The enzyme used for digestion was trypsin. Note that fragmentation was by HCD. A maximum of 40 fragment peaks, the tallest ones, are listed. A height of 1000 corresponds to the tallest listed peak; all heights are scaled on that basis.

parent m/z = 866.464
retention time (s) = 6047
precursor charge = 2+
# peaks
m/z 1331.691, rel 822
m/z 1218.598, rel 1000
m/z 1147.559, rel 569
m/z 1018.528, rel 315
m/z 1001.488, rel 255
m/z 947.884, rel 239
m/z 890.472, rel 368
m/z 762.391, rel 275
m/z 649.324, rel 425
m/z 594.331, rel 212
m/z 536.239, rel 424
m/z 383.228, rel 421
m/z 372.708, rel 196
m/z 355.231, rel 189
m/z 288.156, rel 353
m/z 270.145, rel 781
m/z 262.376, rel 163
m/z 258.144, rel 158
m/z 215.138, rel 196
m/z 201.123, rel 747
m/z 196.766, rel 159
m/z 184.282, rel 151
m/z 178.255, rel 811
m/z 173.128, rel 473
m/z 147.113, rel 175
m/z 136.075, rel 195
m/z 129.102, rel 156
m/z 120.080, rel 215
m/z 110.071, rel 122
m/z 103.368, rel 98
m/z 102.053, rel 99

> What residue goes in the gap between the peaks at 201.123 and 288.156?
The gap is 87.033, which matches serine (S), residue mass 87.032.

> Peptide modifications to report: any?
No modifications to list.

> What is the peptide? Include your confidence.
{"SLSILAEQQLIEMEK": "99%"}

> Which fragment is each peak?
y1-18	129.102
y1	147.113
a2	173.128
b2	201.123
y2-18	258.144
b3-18	270.145
b3	288.156
b4-18	383.228
y4	536.239
y5	649.324
y7	890.472
y8	1018.528
y9	1147.559
y10	1218.598
y11	1331.691

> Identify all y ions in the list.
y1, y4, y5, y7, y8, y9, y10 and y11.